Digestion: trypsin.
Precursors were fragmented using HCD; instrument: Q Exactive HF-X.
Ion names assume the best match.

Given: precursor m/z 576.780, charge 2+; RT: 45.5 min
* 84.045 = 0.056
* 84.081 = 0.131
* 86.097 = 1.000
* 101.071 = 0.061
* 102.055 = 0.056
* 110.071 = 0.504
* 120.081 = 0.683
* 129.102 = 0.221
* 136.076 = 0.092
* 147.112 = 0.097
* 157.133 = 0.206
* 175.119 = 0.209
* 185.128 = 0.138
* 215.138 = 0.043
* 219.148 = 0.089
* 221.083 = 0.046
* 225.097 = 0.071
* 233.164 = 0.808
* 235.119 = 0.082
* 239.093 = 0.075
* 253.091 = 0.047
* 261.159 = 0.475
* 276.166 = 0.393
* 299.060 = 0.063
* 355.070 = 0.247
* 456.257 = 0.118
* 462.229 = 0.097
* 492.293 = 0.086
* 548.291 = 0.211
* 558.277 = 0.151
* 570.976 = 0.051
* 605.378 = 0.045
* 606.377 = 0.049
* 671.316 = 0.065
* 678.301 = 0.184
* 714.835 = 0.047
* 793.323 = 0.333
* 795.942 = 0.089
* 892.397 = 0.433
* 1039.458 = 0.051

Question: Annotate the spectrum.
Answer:
175.119	y_1 +R
276.166	y_2 +T
462.229	y_4 +AD
678.301	y_6 +TD
793.323	y_7 +D
892.397	y_8 +V
1039.458	y_9 +F
261.159	b_2 +LF
233.164	a_2
86.097	Imm-L/I
120.081	Imm-F

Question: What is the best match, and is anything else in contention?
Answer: LFVDTDADTR (99%)

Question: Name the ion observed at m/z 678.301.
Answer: At m/z 678.301 the ion is y_6, which denotes the last 6 residues (TDADTR), charge 1+.

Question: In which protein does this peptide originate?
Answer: Uridine-cytidine kinase 2 (UCK2, Q9BZX2), residues 153 to 162.